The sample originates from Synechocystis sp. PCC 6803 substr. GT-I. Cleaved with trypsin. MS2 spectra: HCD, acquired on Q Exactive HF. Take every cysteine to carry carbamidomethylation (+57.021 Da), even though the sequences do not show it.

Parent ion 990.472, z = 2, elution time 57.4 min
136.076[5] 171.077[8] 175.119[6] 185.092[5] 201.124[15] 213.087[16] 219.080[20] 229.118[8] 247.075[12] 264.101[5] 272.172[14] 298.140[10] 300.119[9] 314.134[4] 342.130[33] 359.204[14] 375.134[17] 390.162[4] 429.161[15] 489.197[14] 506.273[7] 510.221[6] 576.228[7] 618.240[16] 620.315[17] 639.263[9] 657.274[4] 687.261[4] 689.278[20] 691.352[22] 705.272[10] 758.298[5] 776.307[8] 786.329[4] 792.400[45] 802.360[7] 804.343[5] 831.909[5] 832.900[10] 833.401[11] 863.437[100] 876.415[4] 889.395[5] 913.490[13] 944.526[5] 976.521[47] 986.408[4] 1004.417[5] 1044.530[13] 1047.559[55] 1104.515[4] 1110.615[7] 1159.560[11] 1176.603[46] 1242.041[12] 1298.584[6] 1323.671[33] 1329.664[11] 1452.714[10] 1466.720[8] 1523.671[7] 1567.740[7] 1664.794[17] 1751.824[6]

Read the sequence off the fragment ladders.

The precursor ion at m/z 990.472 carries charge 2+, so its neutral mass is 1978.929 Da.

Stepping through the y ions from the C-terminus, beginning from water plus a proton (19.018):
y1 175.119: +156.101 = R
y2 272.172: +97.053 = P
y3 359.204: +87.032 = S
y4 506.273: +147.069 = F
y5 620.315: +114.042 = N
y6 691.352: +71.037 = A
y7 792.400: +101.048 = T
y8 863.437: +71.037 = A
y9 976.521: +113.084 = L/I
y10 1047.559: +71.038 = A
y11 1176.603: +129.044 = E
y12 1323.671: +147.068 = F
y13 1452.714: +129.043 = E
y14 1567.740: +115.026 = D
y15 1664.794: +97.054 = P
y16 1751.824: +87.030 = S
Whole peptide (MH+) minus the last y ion: 228.11 = a gap that fits D + L/I, or E + V, or M + P (order open)

Beginning at a proton (1.007), read the b ions from the N-terminus:
b2 229.118: +228.111 = a gap that fits D + L/I, or E + V, or M + P (order open)
b ion 657.274: +428.156 = a gap that this step does not resolve
b ion 804.343: +147.069 = F
b ion 1004.417: +200.074 = a gap that fits A + E (order open)

Result: [228.111]SPDEFEALATANFSPR, incomplete where a mass is shown. Leu and Ile weigh the same, so both are written L.

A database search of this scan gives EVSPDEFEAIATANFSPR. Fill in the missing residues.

- EV: calculated 228.111, observed 228.111
The whole peptide comes to 1978.927 Da, against 1978.929 measured.

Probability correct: 0.99
Identified fragments: y1+ at 175.119, int. SP at 185.092, a2+ at 201.124, int. PD at 213.087, b2+ at 229.118, y2+ at 272.172, b3-H2O+ at 298.140, int. SPD at 300.119, int. PDE at 342.130, y3+ at 359.204, int. SPDE at 429.161, int. PDEF at 489.197, y4+ at 506.273, b5-H2O+ at 510.221, int. PDEFE at 618.240, y5+ at 620.315, b6-H2O+ at 639.263, b6+ at 657.274, int. PDEFEA at 689.278, y6+ at 691.352, b7-H2O+ at 786.329, y7+ at 792.400, b7+ at 804.343, y15++ at 832.900, y15++ 13C at 833.401, y8+ at 863.437, y16++ at 876.415, y9+ at 976.521, b9-H2O+ at 986.408, b9+ at 1004.417, y10+ at 1047.559, y11+ at 1176.603, y12+ at 1323.671, y13+ at 1452.714, y14+ at 1567.740, y15+ at 1664.794, y16+ at 1751.824
Looks chimeric with: DMQIDCTNYAYEHGIDMPEIVNWR [z=3] - b2+ at 247.075, b3+ at 375.134, y7+ at 913.490, y8+ at 1044.530, y9+ at 1159.560, y11+ at 1329.664, y12+ at 1466.720